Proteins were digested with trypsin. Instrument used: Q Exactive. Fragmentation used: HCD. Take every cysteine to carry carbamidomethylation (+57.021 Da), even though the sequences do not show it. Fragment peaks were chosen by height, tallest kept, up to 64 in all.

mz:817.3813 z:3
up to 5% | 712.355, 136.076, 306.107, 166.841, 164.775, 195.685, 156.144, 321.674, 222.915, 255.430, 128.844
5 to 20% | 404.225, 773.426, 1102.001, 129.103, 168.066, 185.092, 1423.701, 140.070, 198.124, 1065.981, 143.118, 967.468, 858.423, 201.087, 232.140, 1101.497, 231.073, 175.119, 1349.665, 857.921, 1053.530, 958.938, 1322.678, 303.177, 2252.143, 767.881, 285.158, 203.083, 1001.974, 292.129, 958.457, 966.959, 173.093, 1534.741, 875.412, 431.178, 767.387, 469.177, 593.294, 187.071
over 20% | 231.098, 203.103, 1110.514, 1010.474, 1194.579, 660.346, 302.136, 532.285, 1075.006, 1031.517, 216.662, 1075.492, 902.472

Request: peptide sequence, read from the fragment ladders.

The precursor ion (m/z 817.3813, charge 3+) has a neutral mass of 2449.122 Da.

Starting from water plus a proton (19.018), the y series reads from the C-terminus:
y1 175.119: +156.101 = R
y2 232.140: +57.021 = G
y3 303.177: +71.037 = A
y4 404.225: +101.048 = T
y5 532.285: +128.060 = Q
y6 660.346: +128.061 = Q
y7 773.426: +113.080 = L/I
y8 902.472: +129.046 = E
y9 1031.517: +129.045 = E
y10 1194.579: +163.062 = Y
y11 1322.678: +128.099 = K
Gap from the last y ion to MH+: 1127.45 = an unread stretch

For the b series, read from the N-terminus and start from a proton (1.007):
b2 231.098: +230.091 = perhaps E + T, or M + V (order unknown)
b3 302.136: +71.038 = A
b4 431.178: +129.042 = E

Between the cleavages of b 431.178 and y 1322.678, by the precursor mass: 697.28 = an unread stretch

Combined: {230.091}AE{697.28}KYEELQQTAGR. These steps give only the mass of each gap. L = Leu or Ile.

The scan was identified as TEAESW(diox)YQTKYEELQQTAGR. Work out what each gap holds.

230.091 Da is TE, whose residues add up to 230.090.
697.28 Da is SW(diox)YQT, whose residues add up to 697.271.
Peptide mass: 2449.103 Da (calculated).

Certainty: probable, 90%
Identified fragments: {"175.119": "y1", "232.140": "y2", "303.177": "y3", "404.225": "y4", "532.285": "y5", "660.346": "y6", "773.426": "y7", "902.472": "y8", "1031.517": "y9", "1194.579": "y10", "1322.678": "y11", "1423.701": "y12", "712.355": "y12++", "857.921": "y14++", "966.959": "y15++", "1010.474": "y16++", "1075.006": "y17++", "1110.514": "y18++", "231.098": "b2", "302.136": "b3", "431.178": "b4", "321.674": "y6-H2O++", "1534.741": "y13-NH3", "767.387": "y13-H2O++", "767.881": "y13-NH3++", "958.457": "y15-NH3++", "1001.974": "y16-NH3++", "1102.001": "y18-NH3++", "203.103": "a2", "173.093": "TA internal", "201.087": "EA internal", "292.129": "YQ internal", "306.107": "SW(diox) internal", "136.076": "Y immonium", "858.423": "y14++ 13C", "967.468": "y15++ 13C"}